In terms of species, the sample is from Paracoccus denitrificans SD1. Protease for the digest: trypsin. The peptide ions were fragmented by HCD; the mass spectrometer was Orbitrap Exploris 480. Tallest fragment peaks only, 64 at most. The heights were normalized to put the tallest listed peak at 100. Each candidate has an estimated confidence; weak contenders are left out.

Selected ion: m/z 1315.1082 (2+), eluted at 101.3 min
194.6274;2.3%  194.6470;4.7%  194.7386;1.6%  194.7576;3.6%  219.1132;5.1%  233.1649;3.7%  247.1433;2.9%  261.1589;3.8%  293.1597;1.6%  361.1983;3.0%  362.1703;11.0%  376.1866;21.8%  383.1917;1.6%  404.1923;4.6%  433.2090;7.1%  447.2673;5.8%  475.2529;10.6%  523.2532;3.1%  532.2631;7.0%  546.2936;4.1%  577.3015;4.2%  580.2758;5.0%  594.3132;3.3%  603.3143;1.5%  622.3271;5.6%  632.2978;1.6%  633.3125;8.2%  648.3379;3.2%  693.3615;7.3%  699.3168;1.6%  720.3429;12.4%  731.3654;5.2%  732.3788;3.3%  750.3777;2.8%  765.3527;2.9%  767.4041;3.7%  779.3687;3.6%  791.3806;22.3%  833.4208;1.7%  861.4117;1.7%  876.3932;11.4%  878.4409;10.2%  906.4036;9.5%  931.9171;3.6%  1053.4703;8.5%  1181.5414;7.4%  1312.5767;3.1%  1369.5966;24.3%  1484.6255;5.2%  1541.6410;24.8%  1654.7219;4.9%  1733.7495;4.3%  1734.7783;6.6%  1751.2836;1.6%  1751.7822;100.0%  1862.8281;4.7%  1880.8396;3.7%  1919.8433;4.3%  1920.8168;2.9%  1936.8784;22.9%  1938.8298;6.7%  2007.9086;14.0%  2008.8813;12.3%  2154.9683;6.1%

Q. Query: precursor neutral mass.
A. 2628.202 Da, where the mass equals 2 times (m/z − 1.00728).

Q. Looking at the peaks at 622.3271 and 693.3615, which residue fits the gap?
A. Taking the difference yields 71.0344, in agreement with alanine (A), residue mass 71.0371.

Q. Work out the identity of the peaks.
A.
m/z 361.1983: y2 +WR
m/z 532.2631: y4 +GN
m/z 633.3125: y5 +T
m/z 720.3429: y6 +S
m/z 791.3806: y7 +A
m/z 906.4036: y8 +D
m/z 1053.4703: y9 +F
m/z 1181.5414: y10 +Q
m/z 1312.5767: y11 +M
m/z 1369.5966: y12 +G
m/z 1484.6255: y13 +D
m/z 1541.6410: y14 +G
m/z 1654.7219: y15 +L
m/z 1751.7822: y16 +P
m/z 876.3932: y16^2+
m/z 1936.8784: y18 +GQ
m/z 2007.9086: y19 +A
m/z 261.1589: b2 +LF
m/z 376.1866: b3 +D
m/z 475.2529: b4 +V
m/z 622.3271: b5 +F
m/z 693.3615: b6 +A
m/z 750.3777: b7 +G
m/z 878.4409: b8 +Q
m/z 2154.9683: b21
m/z 1733.7495: y16-18
m/z 1734.7783: y16-17
m/z 1862.8281: y17-17
m/z 931.9171: y17-17^2+
m/z 1919.8433: y18-17
m/z 732.3788: b7-18
m/z 861.4117: b8-17
m/z 233.1649: a2
m/z 219.1132: FA internal
m/z 247.1433: VF internal
m/z 362.1703: FDV internal
m/z 383.1917: PLGD internal
m/z 404.1923: FAGQ internal
m/z 433.2090: DVFA internal

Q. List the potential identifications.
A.
* LFDVFAGQPLGDGMQFDASTGNWR, probability 0.99